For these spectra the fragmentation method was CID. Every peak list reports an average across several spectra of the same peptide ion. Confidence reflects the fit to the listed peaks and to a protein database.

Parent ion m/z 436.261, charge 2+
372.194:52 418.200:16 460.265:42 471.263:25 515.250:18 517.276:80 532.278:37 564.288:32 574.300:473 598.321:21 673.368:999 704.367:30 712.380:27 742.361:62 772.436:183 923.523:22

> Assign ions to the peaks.
673.37 = y6, 574.30 = y5, 772.44 = y7, 517.28 = y4, 460.27 = y3, 598.32 = b6

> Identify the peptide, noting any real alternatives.
VVVGGWVR (99%)

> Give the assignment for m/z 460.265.
The peak at m/z 460.265 belongs to y3, i.e. the last 3 residues (WVR), charge 1+.

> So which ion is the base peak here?
What appears at m/z 673.368 is y6, namely the last 6 residues (VGGWVR), charge 1+.